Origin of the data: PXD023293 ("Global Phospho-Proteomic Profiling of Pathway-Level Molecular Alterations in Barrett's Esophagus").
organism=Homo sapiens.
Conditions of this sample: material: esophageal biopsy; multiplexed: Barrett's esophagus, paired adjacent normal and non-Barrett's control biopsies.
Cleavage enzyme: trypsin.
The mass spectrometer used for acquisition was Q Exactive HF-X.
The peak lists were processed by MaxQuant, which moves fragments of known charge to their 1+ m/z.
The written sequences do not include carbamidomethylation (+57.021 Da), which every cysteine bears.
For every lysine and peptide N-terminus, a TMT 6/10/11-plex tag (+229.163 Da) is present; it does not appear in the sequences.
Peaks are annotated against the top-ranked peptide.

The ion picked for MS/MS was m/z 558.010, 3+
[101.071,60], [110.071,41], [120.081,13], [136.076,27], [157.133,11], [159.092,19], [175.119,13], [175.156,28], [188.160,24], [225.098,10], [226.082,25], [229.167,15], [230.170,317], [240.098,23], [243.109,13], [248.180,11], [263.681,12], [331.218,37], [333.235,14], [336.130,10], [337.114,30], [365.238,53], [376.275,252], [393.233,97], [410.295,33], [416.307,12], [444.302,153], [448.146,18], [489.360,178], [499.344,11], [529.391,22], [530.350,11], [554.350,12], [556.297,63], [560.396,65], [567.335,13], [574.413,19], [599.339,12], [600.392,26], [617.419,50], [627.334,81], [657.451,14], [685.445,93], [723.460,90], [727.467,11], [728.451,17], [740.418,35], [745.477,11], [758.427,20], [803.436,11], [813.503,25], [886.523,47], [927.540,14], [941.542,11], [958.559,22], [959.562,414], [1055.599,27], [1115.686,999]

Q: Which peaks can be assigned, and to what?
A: {"y1 +K": 376.275, "y2 +L": 489.360, "y3 +Q": 617.419, "y4 +Q": 745.477, "b1 +T": 331.218, "b2 +L": 444.302, "b4 +LQ": 685.445, "b5 +Q": 813.503, "b6 +N": 927.540, "b7 +Q": 1055.599, "y3-NH3": 600.392, "y4-H2O": 727.467, "y4-NH3": 728.451, "a2": 416.307, "a3": 529.391, "a4": 657.451, "Imm-Q": 101.071, "cleaved tag": 230.170}

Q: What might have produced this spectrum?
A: TLLQQNQQLK (0.99)

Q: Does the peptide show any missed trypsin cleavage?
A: Missed cleavages: none.